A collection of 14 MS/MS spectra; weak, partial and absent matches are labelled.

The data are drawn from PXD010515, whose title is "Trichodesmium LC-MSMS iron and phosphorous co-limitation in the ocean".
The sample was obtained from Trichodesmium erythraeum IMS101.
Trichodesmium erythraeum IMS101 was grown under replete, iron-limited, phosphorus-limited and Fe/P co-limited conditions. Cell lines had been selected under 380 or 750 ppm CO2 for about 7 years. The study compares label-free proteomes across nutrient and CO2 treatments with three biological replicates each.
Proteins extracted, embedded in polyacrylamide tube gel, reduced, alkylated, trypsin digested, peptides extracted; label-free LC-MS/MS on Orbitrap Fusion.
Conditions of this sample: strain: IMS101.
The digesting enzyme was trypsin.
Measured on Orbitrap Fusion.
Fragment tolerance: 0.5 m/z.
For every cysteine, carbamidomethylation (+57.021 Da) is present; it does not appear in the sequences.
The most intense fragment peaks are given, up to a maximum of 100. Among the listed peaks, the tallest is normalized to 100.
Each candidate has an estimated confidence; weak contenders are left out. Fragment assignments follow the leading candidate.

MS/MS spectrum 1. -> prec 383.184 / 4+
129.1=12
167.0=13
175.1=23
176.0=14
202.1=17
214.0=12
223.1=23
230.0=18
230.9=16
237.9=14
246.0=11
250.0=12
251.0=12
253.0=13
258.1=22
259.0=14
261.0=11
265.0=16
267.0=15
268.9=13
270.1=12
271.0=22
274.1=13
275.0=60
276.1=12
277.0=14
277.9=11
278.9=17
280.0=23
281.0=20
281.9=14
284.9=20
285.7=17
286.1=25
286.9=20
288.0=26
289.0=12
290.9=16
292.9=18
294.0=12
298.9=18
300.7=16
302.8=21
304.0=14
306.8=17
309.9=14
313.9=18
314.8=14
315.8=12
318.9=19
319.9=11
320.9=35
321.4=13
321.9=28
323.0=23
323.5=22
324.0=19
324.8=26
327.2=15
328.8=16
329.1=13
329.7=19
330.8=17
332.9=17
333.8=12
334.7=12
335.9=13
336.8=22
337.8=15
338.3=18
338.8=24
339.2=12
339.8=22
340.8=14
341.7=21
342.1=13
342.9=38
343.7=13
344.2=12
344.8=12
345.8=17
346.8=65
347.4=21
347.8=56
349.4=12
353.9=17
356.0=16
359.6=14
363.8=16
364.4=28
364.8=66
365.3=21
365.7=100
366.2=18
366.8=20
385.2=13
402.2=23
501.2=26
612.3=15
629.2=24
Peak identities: 175.1 = y1, 402.2 = y3, 501.2 = y4, 629.2 = y5, 275.0 = b2
Match: HHQSGCGHQVNIR
Confidence: moderate

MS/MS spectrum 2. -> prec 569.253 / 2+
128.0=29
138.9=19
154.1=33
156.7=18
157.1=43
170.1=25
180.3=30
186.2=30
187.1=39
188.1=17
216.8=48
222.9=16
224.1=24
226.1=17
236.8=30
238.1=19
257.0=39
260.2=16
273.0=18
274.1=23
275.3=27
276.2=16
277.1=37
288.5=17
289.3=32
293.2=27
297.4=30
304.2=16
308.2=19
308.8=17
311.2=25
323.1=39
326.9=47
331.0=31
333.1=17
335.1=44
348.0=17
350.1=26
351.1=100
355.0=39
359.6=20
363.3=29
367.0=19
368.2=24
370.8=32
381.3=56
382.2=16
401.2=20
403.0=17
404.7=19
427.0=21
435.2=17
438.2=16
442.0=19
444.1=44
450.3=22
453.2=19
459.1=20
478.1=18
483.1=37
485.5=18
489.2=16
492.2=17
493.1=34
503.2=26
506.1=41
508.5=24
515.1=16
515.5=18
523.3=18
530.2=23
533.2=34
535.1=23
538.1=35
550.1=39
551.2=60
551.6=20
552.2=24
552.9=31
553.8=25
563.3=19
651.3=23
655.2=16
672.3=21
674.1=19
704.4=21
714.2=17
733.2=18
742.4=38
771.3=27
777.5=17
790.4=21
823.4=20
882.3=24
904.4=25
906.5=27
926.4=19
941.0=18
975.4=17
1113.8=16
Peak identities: no ion series assigned
Match: unknown

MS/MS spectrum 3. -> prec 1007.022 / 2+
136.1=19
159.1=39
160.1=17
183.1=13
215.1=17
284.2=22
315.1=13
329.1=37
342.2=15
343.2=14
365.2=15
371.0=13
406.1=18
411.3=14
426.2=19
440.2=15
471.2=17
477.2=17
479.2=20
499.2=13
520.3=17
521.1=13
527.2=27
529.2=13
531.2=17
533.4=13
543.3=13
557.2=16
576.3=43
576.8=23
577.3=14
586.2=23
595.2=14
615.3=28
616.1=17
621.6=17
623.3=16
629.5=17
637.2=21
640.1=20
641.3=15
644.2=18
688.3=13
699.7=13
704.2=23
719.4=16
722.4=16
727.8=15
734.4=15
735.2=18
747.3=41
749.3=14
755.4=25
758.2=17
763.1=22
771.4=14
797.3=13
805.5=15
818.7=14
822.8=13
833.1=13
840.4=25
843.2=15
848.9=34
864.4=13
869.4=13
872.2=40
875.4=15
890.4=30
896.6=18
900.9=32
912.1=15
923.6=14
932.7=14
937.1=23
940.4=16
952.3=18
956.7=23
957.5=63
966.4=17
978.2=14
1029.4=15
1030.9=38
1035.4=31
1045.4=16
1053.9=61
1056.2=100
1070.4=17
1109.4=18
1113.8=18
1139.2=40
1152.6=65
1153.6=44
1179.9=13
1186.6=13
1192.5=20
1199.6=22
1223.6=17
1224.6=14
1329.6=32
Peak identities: no ion series assigned
Match: unidentified

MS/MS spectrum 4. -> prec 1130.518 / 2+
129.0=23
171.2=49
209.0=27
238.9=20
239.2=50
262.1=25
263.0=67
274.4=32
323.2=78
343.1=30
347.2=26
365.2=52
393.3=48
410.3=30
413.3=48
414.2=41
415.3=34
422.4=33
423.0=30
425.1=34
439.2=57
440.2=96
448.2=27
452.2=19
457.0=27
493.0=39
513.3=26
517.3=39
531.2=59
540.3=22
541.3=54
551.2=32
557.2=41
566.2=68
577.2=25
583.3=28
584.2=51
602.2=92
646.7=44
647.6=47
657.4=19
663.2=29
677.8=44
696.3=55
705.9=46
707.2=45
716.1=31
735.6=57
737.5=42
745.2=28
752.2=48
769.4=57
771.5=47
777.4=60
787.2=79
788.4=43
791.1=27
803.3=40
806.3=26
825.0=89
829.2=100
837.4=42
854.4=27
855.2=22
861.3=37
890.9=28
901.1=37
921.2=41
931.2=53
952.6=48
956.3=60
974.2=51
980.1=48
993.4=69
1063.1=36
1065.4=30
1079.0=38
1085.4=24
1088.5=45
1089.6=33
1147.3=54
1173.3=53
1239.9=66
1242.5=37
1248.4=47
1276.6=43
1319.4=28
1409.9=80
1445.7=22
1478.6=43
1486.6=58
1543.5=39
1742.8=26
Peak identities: no ion series assigned
Match: no confident match

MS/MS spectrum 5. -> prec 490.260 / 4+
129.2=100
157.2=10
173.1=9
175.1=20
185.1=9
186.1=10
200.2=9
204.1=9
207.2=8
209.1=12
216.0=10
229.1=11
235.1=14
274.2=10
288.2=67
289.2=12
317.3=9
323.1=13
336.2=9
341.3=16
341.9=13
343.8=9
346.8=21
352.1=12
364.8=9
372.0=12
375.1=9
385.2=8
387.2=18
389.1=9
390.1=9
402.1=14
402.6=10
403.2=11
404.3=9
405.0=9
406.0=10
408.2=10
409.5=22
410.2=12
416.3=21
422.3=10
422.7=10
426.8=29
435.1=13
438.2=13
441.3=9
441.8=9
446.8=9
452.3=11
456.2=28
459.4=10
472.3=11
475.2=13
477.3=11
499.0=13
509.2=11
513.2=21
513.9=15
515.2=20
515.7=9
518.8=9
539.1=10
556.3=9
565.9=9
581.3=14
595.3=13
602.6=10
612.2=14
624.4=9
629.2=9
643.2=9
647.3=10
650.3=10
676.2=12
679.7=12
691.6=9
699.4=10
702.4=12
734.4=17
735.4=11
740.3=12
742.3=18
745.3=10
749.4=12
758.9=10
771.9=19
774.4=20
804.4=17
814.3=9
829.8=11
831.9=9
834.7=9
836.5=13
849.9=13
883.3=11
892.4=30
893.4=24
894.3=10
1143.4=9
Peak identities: no ion series assigned
Match: unknown

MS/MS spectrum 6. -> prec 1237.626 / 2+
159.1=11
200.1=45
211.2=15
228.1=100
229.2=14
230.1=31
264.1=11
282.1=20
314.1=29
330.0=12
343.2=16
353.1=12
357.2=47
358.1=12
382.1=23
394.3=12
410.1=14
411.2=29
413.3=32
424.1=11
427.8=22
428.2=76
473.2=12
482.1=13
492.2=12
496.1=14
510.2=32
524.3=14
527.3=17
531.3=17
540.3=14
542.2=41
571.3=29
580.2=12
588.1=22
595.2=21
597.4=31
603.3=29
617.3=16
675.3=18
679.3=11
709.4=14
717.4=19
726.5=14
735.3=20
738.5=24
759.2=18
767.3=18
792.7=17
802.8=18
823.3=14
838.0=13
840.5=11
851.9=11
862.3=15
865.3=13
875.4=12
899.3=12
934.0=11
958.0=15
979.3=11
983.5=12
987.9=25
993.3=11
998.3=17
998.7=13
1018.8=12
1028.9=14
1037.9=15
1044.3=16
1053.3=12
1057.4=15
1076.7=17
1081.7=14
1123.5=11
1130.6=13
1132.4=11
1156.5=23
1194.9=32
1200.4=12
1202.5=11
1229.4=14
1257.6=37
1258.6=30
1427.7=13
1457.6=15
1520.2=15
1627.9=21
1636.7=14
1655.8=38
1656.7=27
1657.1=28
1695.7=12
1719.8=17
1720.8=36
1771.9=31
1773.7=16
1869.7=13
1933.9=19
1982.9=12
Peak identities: 588.1 = y5, 717.4 = y6, 1719.8 = y15, 1933.9 = y17, 228.1 = b2, 357.2 = b3, 428.2 = b4, 571.3 = y5-NH3, 1202.5 = y10-H2O, 211.2 = b2-NH3, 410.1 = b4-H2O, 411.2 = b4-NH3, 524.3 = b5-NH3, 738.5 = b7-NH3, 200.1 = a2, 358.1 = b3 isotope
Match: NLEAIVDPTTVTM[+15.9949]EQVESNIVR
Confidence: high
Modifications: oxidation on M13 | Elemental formula: C104H176N28O39S | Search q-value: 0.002

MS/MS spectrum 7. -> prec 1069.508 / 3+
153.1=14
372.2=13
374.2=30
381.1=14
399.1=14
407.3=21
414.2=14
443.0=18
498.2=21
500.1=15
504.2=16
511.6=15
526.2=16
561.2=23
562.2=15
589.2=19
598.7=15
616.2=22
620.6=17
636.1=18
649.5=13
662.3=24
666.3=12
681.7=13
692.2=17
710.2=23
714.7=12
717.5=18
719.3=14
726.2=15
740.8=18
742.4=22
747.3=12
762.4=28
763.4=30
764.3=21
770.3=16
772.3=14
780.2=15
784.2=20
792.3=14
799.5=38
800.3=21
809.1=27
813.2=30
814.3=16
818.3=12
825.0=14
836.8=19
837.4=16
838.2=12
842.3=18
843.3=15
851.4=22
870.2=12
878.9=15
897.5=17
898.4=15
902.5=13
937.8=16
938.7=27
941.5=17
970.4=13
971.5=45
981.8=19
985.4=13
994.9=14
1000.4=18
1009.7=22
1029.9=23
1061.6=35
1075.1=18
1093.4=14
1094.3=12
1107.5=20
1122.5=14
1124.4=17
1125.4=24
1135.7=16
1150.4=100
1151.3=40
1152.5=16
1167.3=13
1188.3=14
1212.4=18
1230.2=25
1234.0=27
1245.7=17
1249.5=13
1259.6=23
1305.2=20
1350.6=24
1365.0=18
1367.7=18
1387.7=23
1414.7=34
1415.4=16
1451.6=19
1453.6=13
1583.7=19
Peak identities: 407.3 = y3, 504.2 = y4, 561.2 = y5, 662.3 = y6, 763.4 = y7, 1093.4 = y10, 1150.4 = y11, 1249.5 = y12, 1350.6 = y13, 1451.6 = y14, 792.3 = y15 2+, 1367.7 = y26 2+, 799.5 = b8, 1125.4 = b12, 1414.7 = b14, 813.2 = b16 2+, 878.9 = b17 2+, 800.3 = b8 isotope, 1151.3 = y11 isotope
Match: ACGLAGIRPGTACEPLMTTVGSQDTTGPMTR
Confidence: very high
Modifications: only the fixed ones | Elemental formula: C130H220N40O46S4 | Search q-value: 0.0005

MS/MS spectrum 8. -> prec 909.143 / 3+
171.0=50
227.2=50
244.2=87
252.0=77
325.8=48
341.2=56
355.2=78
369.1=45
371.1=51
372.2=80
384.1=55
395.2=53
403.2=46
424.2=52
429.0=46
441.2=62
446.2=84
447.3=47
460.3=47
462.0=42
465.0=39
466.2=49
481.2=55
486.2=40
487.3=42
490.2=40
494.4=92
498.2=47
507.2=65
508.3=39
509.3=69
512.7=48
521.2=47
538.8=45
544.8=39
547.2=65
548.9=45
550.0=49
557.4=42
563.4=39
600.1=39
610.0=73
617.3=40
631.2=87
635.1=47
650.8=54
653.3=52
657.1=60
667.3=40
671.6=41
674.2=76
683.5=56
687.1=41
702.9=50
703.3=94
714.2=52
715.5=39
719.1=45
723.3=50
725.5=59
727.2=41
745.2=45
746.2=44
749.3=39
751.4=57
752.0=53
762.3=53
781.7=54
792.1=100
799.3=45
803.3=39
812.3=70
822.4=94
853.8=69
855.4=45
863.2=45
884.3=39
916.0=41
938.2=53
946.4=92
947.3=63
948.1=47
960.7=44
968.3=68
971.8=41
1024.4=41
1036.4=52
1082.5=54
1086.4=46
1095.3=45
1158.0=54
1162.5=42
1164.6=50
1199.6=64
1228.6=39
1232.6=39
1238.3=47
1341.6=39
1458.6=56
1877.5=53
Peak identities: 372.2 = y3, 486.2 = y4, 762.3 = y6, 1095.3 = y18 2+, 244.2 = b2, 341.2 = b3, 751.4 = b7, 812.3 = b14 2+
Match: QDPPVTIPYLYATYLLDYINPQK
Confidence: high
Modifications: none | Elemental formula: C130H193N27O37 | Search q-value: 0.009

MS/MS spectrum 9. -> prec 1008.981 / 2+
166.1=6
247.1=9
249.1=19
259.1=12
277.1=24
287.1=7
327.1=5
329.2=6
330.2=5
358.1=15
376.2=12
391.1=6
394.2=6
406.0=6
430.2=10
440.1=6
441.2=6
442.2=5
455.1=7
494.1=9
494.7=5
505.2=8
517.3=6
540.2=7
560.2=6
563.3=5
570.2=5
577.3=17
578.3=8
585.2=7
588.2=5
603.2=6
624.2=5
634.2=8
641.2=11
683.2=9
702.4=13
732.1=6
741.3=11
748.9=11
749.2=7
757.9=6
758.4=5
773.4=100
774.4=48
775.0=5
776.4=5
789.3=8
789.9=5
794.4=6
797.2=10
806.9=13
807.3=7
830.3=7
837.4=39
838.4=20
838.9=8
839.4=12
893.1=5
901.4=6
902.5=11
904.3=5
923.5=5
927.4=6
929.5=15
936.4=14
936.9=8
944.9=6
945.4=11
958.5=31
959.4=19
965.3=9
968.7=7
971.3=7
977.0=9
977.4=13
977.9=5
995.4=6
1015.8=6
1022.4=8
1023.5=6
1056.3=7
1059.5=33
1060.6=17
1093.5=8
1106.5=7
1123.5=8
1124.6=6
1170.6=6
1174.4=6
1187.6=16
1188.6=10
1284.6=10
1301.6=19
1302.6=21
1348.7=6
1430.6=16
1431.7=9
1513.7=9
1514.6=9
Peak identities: 494.1 = y4, 641.2 = y5, 837.4 = y7, 965.3 = y8, 1022.4 = y9, 1123.5 = y10, 683.2 = y12 2+, 277.1 = b2, 376.2 = b3, 995.4 = b8, 1106.5 = y10-NH3, 259.1 = b2-H2O, 358.1 = b3-H2O, 505.2 = b4-H2O, 634.2 = b5-H2O, 749.2 = b6-NH3, 977.4 = b8-H2O, 249.1 = a2, 838.4 = y7 isotope, 1023.5 = y9 isotope, 1124.6 = y10 isotope
Match: EFVM[+15.9949]ENQTGKPVFTAM[+15.9949]R
Confidence: very high
Modifications: oxidation on M4 and oxidation on M16 | Elemental formula: C87H137N23O28S2 | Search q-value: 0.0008

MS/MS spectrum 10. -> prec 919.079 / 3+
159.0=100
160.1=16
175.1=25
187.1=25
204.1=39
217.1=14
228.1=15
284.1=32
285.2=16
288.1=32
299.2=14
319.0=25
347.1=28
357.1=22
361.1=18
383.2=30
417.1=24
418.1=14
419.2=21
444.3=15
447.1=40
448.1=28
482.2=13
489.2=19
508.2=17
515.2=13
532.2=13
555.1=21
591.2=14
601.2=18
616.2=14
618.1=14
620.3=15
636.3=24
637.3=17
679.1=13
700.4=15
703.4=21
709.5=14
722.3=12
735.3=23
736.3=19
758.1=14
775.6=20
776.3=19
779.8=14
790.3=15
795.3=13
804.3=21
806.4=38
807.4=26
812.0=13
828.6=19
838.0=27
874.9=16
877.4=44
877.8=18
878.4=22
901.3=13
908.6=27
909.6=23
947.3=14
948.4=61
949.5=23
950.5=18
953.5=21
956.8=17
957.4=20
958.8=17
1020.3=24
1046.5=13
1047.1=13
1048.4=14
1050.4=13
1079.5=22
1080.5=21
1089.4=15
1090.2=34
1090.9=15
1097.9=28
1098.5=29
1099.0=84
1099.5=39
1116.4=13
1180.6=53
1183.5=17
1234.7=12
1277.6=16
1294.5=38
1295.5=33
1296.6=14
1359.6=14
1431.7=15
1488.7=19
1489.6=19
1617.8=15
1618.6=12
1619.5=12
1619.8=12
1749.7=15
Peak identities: 175.1 = y1, 361.1 = y3, 508.2 = y4, 636.3 = y5, 735.3 = y6, 806.4 = y7, 877.4 = y8, 948.4 = y9, 1079.5 = y10, 1180.6 = y11, 591.2 = y11 2+, 1294.5 = y12, 1431.7 = y13, 1488.7 = y14, 1617.8 = y15, 874.9 = y16 2+, 1098.5 = y19 2+, 1277.6 = y12-NH3, 383.2 = b3-H2O, 722.3 = b11-H2O 2+, 187.1 = a2, 159.0 = immonium W, 949.5 = y9 isotope, 1295.5 = y12 isotope, 1489.6 = y14 isotope, 1618.6 = y15 isotope
Match: ITWCPWYMEGHNTMAAAVQFADR
Confidence: very high
Modifications: only the fixed ones | Elemental formula: C123H175N33O34S3 | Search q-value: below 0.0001

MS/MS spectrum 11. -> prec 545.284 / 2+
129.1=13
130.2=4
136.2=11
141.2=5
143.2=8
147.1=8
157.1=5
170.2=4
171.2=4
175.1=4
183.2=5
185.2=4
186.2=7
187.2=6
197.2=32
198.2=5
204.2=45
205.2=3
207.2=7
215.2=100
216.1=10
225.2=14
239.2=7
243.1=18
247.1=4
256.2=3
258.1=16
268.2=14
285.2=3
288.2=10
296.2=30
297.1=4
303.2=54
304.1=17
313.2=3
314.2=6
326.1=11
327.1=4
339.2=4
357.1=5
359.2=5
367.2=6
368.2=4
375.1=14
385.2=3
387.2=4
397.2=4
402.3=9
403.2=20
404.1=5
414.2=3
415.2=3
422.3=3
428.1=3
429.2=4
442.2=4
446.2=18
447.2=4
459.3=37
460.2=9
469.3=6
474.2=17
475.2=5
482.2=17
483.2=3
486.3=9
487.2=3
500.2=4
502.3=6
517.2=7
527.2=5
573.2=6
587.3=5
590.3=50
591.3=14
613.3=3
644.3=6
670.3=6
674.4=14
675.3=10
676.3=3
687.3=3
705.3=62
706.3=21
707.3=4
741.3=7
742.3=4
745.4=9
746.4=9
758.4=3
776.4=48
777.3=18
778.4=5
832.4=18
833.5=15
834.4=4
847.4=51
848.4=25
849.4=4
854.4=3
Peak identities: 147.1 = y1, 204.2 = y2, 303.2 = y3, 402.3 = y4, 459.3 = y5, 590.3 = y6, 705.3 = y7, 776.4 = y8, 847.4 = y9, 243.1 = b2, 314.2 = b3, 385.2 = b4, 500.2 = b5, 129.1 = y1-H2O, 285.2 = y3-H2O, 442.2 = y5-NH3, 687.3 = y7-H2O, 758.4 = y8-H2O, 225.2 = b2-H2O, 367.2 = b4-H2O, 482.2 = b5-H2O, 613.3 = b6-H2O, 670.3 = b7-H2O, 215.2 = a2, 460.2 = y5 isotope, 483.2 = b5-H2O isotope, 591.3 = y6 isotope, 706.3 = y7 isotope, 777.3 = y8 isotope, 848.4 = y9 isotope
Match: ELAADMGVVGK
Confidence: very high
Modifications: none | Elemental formula: C46H80N12O16S | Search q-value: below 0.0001

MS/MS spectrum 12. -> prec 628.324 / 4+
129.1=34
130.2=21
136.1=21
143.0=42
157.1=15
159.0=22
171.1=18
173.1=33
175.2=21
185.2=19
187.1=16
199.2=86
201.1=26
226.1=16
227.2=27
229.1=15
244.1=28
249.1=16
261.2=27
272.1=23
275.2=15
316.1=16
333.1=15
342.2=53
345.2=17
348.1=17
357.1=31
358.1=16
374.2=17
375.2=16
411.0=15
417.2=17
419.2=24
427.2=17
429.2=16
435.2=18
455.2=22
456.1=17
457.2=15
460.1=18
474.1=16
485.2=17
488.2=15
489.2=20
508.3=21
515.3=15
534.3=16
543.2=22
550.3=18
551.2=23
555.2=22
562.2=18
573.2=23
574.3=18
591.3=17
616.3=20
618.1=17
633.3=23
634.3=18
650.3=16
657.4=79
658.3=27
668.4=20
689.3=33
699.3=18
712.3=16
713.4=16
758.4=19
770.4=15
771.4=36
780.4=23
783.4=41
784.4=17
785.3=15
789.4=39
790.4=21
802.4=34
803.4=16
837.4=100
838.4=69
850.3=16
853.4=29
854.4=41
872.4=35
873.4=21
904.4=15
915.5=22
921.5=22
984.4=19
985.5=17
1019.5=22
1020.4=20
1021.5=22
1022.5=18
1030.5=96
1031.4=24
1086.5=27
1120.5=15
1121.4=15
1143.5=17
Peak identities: 275.2 = y2, 374.2 = y3, 489.2 = y4, 657.4 = y6, 771.4 = y7, 872.4 = y8, 1019.5 = y9, 1120.5 = y10, 668.4 = y12 2+, 157.1 = b2, 357.1 = b4, 591.3 = b6, 573.2 = b6-H2O, 129.1 = a2 or y1-H2O, 658.3 = y6 isotope, 873.4 = y8 isotope
Match: GVTVSFLGGELDSQTFTNPADVKK
Confidence: very high
Modifications: none | Elemental formula: C111H176N28O38 | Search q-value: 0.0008

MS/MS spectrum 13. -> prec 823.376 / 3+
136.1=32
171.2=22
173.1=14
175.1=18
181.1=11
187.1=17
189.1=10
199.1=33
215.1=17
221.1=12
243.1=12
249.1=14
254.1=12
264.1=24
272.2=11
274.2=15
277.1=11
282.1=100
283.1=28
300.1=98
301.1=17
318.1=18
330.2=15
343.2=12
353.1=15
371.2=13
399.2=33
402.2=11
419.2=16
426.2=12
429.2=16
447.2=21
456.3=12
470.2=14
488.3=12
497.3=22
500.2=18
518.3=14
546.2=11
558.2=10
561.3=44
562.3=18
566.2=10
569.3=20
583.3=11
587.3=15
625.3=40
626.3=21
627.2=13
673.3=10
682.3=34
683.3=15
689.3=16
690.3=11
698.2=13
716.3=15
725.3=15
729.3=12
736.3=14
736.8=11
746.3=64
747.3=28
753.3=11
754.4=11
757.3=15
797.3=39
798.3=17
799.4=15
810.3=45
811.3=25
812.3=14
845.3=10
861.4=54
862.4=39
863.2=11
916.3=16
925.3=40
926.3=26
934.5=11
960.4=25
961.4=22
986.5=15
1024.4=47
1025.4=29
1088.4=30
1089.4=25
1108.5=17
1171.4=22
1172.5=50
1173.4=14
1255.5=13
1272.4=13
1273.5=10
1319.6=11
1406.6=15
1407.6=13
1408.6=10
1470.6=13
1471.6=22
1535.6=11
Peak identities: 175.1 = y1, 274.2 = y2, 625.3 = y5, 753.3 = y6, 810.3 = y7, 925.3 = y8, 1088.4 = y9, 318.1 = b3, 587.3 = b6, 716.3 = b7, 934.5 = b9, 1024.4 = b19 2+, 736.3 = y6-NH3, 199.1 = b2-H2O, 300.1 = b3-H2O, 399.2 = b4-H2O, 456.3 = b5-H2O, 569.3 = b6-H2O, 698.2 = b7-H2O, 845.3 = b8-H2O, 189.1 = a2, 136.1 = immonium Y, 626.3 = y5 isotope, 811.3 = y7 isotope, 926.3 = y8 isotope, 1089.4 = y9 isotope
Match: DTTVGLEFAPTTFYDGQGM[+15.9949]M[+15.9949]VR
Confidence: very high
Modifications: oxidation on M19 and oxidation on M20 | Elemental formula: C107H162N26O37S2 | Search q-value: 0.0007

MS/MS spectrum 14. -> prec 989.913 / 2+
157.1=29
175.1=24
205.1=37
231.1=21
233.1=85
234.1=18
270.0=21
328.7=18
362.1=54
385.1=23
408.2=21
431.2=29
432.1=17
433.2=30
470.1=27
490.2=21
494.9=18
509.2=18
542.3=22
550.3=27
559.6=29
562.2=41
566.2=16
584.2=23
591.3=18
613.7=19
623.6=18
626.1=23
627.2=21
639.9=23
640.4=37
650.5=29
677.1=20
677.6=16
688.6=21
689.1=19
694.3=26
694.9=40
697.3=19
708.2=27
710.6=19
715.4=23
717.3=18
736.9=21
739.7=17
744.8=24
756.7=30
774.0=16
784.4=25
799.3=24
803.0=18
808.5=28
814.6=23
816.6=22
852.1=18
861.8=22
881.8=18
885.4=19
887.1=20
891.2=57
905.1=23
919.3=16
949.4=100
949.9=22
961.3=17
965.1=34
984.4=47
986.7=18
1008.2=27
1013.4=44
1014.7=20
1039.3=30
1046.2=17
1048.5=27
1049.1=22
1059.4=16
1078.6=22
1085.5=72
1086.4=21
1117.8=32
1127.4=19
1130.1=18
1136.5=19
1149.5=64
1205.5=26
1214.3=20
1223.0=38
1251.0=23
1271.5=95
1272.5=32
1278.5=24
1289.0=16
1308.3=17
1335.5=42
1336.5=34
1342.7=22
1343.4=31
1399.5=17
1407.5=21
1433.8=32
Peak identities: 175.1 = y1, 433.2 = y3, 1013.4 = y8, 1342.7 = y11, 233.1 = b2, 362.1 = b3, 509.2 = b4, 157.1 = y1-H2O, 562.2 = b5-H2O, 205.1 = a2, 1399.5 = y12 or b13
Match: TMEFAGETVGQM[+15.9949]TM[+15.9949]EER
Confidence: high
Modifications: oxidation on M12 and oxidation on M14 | Elemental formula: C79H127N21O32S3 | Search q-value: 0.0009